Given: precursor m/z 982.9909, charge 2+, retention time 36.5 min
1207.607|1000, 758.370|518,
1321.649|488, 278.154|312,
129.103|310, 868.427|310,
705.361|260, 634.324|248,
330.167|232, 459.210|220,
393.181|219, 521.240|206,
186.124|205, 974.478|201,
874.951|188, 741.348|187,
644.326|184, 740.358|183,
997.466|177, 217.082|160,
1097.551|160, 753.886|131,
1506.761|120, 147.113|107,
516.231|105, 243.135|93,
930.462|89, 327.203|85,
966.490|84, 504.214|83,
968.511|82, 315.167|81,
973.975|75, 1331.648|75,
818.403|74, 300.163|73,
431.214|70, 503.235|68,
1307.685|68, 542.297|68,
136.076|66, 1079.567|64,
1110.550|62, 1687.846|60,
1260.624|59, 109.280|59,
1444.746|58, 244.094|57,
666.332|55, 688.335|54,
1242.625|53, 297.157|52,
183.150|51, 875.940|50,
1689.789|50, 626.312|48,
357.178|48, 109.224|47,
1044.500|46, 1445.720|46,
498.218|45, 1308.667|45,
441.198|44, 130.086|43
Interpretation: TDLEGKNPLEYALQDMK (99%)
Mods: none; Mass error: +5.7 ppm; Organism: Methanococcus maripaludis; Observed mass: 1963.967 Da
Fragment annotation:
y1-H2O: 129.103
y1-NH3: 130.086
imm(Y): 136.076
y1: 147.113
internal GK: 186.124
b2: 217.082
internal LE: 243.135
internal QD: 244.094
y2: 278.154
internal EGK-H2O: 297.157
internal EGK: 315.167
b3: 330.167
internal LQD: 357.178
y3: 393.181
a4: 431.214
b4-H2O: 441.198
b4: 459.210
b5-H2O: 498.218
y4-H2O: 503.235
y4-NH3: 504.214
b5: 516.231
y4: 521.240
b6-H2O: 626.312
y5: 634.324
b6: 644.326
b12²⁺: 666.332
y6-NH3: 688.335
y6: 705.361
b7-H2O: 740.358
b7-NH3: 741.348
y13²⁺: 753.886
b7: 758.370
y14²⁺: 818.403
y7: 868.427
y15²⁺: 874.951
b9: 968.511
precursor-H2O²⁺: 973.975
precursor-NH3²⁺: 974.478
y8: 997.466
b10: 1097.551
y9: 1110.550
y10: 1207.607
b11: 1260.624
y11: 1321.649
b12: 1331.648
b13: 1444.746
y13: 1506.761

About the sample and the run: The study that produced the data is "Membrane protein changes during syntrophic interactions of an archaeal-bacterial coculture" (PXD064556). Organisms in this study: Nitratidesulfovibrio vulgaris str. Hildenborough and Methanococcus maripaludis S2. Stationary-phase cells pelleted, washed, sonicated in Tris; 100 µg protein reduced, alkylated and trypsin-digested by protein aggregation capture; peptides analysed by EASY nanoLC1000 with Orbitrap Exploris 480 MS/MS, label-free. The sample: treatment: monoculture; material: whole cells; medium: CCMA medium, anaerobic, 37 °C; time: stationary phase. Proteins were cut into peptides with trypsin. Instrument used: Orbitrap Exploris 480. Fragmentation used: HCD.